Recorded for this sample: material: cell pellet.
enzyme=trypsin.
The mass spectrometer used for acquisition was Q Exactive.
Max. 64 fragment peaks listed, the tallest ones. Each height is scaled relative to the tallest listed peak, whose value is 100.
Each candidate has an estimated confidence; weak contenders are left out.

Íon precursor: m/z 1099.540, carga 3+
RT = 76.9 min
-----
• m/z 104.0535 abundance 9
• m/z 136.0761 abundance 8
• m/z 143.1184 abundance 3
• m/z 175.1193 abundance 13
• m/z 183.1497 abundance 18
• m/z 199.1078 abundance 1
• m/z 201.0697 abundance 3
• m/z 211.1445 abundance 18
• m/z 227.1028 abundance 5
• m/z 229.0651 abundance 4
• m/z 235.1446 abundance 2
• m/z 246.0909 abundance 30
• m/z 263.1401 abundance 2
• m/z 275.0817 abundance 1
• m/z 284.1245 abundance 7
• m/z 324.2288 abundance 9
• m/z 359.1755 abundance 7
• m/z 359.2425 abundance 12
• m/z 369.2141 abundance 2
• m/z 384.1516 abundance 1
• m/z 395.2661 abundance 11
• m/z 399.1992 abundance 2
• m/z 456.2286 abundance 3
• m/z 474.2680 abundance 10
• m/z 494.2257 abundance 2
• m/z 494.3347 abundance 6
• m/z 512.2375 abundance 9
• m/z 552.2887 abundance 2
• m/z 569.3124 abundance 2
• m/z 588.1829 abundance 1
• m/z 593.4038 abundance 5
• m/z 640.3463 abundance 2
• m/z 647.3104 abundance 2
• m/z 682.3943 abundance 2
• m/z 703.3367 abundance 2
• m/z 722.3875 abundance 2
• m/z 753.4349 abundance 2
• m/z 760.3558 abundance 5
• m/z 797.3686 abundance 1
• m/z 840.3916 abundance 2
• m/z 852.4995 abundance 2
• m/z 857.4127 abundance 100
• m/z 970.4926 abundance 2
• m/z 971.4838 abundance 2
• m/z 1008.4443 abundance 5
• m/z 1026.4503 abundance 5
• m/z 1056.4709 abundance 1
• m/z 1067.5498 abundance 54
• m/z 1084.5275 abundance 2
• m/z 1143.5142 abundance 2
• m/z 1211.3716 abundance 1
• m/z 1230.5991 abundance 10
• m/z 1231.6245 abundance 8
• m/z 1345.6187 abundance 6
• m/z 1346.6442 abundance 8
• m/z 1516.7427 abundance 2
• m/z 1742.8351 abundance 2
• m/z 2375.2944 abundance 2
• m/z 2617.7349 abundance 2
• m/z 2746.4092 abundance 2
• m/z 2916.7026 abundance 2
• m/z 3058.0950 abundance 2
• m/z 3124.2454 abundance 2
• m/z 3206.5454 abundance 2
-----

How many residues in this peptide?
Length: 30 residues.

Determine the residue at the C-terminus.
R (arginine).

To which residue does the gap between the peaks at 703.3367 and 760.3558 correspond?
Peak-to-peak difference 57.0191; matches glycine (G), residue mass 57.0215.

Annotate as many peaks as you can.
104.0535 = imm. M | 136.0761 = imm. Y | 175.1193 = y1 | 183.1497 = IP-CO internal | 199.1078 = PE-CO internal | 211.1445 = IP internal | 227.1028 = PE internal | 229.0651 = b2-NH3 | 246.0909 = b2 | 275.0817 = NC[Carbamidomethyl] internal | 284.1245 = PEG internal | 324.2288 = IPI internal | 359.1755 = b3 | 359.2425 = y3 | 384.1516 = PGND internal | 395.2661 = PIIA internal | 456.2286 = b4 | 474.2680 = y4 | 494.3347 = PIIAV internal | 512.2375 = PEGID internal | 552.2887 = b5-NH3 | 569.3124 = b5 | 593.4038 = PIIAVV internal | 682.3943 = b6 | 703.3367 = y6 | 753.4349 = b7 | 760.3558 = y7 | 840.3916 = y8-NH3 | 852.4995 = b8 | 857.4127 = y8 | 970.4926 = y9 | 1056.4709 = y19-H2O²⁺ | 1067.5498 = y10 | 1230.5991 = y11

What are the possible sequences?
MNIPIIAVVDTNC[Carbamidomethyl]NPEGIDYPIPGNDDAIR
Assignment confidence: 0.99
Competing matches: -

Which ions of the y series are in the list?
y1, y3, y4, y6, y7, y8, y9, y10 and y11.

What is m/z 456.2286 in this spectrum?
m/z 456.2286 represents b4, namely the first 4 residues (MNIP), charge 1+.

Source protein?
Small ribosomal subunit protein uS2 (rpsB, A0A0B7GX46, Treponema phagedenis), residues 179 to 208.